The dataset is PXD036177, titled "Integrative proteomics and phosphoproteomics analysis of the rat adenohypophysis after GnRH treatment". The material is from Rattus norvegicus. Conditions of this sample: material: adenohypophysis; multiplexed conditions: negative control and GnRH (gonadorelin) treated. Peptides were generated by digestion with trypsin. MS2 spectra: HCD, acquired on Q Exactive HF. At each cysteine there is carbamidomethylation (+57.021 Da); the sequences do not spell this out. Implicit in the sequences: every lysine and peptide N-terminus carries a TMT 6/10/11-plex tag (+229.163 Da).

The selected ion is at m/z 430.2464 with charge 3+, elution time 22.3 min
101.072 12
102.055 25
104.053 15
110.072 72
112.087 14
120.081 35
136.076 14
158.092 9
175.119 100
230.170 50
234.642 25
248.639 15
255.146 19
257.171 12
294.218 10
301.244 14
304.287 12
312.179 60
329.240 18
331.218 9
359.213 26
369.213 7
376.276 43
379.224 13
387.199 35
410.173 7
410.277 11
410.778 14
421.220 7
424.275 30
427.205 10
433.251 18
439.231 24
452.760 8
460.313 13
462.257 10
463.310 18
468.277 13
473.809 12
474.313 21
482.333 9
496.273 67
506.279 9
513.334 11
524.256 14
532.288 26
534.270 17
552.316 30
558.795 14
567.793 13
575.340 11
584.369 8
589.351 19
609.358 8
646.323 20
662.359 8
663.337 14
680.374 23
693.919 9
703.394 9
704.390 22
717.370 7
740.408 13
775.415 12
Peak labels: 101.072 [imm(Q)] | 102.055 [imm(E)] | 110.072 [imm(H)] | 112.087 [imm(R-NH3)] | 136.076 [imm(Y)] | 158.092 [y1-NH3] | 175.119 [y1] | 230.170 [tag ion] | 248.639 [b2²⁺] | 331.218 [a1] | 359.213 [b1] | 369.213 [b4²⁺] | 421.220 [y3-H2O] | 439.231 [y3] | 468.277 [a2] | 496.273 [b2] | 552.316 [y4] | 609.358 [b3] | 662.359 [y5-H2O] | 680.374 [y5]
Top candidate: EHLQLYTR 99%
Calculated monoisotopic mass: 1287.7138 Da
Mass error: +2.7 ppm
Intensity explained: 42%
Bonds covered: 6 of 7
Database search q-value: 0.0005
Protein match: ATP-binding cassette sub-family A member 2 (Abca2, Q9ESR9)